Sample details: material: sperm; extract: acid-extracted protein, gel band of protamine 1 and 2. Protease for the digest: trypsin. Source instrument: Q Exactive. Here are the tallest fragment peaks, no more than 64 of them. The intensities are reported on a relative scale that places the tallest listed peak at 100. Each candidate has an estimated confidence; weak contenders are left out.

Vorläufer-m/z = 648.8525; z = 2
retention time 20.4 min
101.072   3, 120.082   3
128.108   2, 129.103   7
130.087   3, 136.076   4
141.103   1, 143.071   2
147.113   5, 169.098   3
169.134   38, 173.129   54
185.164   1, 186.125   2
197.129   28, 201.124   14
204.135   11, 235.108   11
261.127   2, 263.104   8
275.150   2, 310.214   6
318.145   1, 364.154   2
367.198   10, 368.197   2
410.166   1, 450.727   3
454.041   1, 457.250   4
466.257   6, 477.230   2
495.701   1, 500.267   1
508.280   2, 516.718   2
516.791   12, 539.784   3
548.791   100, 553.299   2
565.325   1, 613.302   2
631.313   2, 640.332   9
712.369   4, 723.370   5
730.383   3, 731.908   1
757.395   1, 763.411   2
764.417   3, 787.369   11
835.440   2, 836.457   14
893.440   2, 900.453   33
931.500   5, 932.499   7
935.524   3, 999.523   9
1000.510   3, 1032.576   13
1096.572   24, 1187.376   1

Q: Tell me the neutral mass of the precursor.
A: In daltons, 1295.690, from (m/z − 1.00728) × 2.

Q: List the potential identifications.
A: TVPVLM[+15.9949]SSVYGK
Match probability: 0.99
Close rivals: none

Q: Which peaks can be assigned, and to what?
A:
129.103 y1-18
130.087 y1-17
136.076 imm. Y
147.113 y1
169.134 internal VP-28
173.129 a2
186.125 y2-18
197.129 internal VP
201.124 b2
204.135 y2
261.127 internal LM[+15.9949]
310.214 internal PVL
367.198 y3
450.727 y8^2
457.250 internal PVLM[+15.9949]
500.267 y9^2
516.791 y10-64^2
539.784 y10-18^2
548.791 y10^2
553.299 y5
631.313 internal PVLM[+15.9949]SS
640.332 y6
723.370 y7-64
787.369 y7
836.457 y8-64
900.453 y8
935.524 y9-64
999.523 y9
1032.576 y10-64
1096.572 y10